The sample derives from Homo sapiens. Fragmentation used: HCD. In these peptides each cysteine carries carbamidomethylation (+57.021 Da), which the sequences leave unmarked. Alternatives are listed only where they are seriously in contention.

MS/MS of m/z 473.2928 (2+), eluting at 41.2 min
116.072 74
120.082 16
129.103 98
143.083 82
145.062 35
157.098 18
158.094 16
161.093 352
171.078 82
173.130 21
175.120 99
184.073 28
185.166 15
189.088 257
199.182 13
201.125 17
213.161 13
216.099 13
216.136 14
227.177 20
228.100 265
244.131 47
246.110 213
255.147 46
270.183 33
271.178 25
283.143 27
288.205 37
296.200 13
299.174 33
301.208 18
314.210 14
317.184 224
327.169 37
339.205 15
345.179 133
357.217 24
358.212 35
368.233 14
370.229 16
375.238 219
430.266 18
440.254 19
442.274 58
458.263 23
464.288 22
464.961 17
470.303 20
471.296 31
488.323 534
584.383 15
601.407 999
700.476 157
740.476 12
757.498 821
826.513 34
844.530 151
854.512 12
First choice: TSGVILSIR
Estimated confidence: very high
Calculated mass: 944.5655 Da
Source protein: Protein kinase C-binding protein NELL1 (NELL1, Q92832)
Residues: 99-107
Residues whose order the peaks leave open: none
Peak labels:
129.103 int(GV-CO)
145.062 int(SG)
157.098 int(GV)
158.094 y(1)-NH3
161.093 a(2)
171.078 b(2)-H2O
173.130 int(LS-CO)
175.120 y(1)
185.166 int(VI-CO)
189.088 b(2)
199.182 int(IL-CO)
201.125 int(LS)
213.161 int(VI)
227.177 int(IL)
228.100 b(3)-H2O
244.131 int(SGV)
246.110 b(3)
270.183 int(GVI)
271.178 y(2)-NH3
288.205 y(2)
296.200 int(ILS-H2O)
301.208 y(5)^2
314.210 int(ILS)
317.184 a(4)
327.169 b(4)-H2O
345.179 b(4)
357.217 int(SGVI)
358.212 y(3)-NH3
375.238 y(3)
430.266 a(5)
440.254 b(5)-H2O
458.263 b(5)
464.288 parent-H2O^2
471.296 y(4)-NH3
488.323 y(4)
584.383 y(5)-NH3
601.407 y(5)
700.476 y(6)
740.476 y(7)-NH3
757.498 y(7)
826.513 y(8)-H2O
844.530 y(8)